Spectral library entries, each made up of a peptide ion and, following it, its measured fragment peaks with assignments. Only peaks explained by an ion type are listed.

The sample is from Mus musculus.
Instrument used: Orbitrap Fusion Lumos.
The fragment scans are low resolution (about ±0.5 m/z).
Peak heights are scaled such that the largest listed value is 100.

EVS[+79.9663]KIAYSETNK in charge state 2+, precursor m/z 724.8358
129.1 45 y1-H2O
136.1 100 immonium Y
147.1 59 y1
201.1 41 a2
211.2 16 b2-H2O
229.2 59 b2
243.2 17 y2-H2O
261.2 24 y2
298.1 15 b3-H3PO4
344.2 17 y3-H2O
362.2 28 y3
578.2 15 y5
637.3 18 b5
812.3 25 y7
925.5 29 y8
Confidence in the match: confident, 99%

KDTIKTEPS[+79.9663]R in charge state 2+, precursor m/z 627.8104
157.1 11 y1-H2O
175.1 39 y1
226.1 14 b2-H2O
327.1 15 b3-H2O
342.1 8 y2
345.2 13 b3
439.1 11 y3
586.4 11 b5
687.4 11 b6
797.4 100 y6
798.4 45 y6+i
1011.6 13 y8
Confidence in the match: probable, 90%
Alternatives: KDTIKT[+79.9663]EPSR (unlikely, 5%)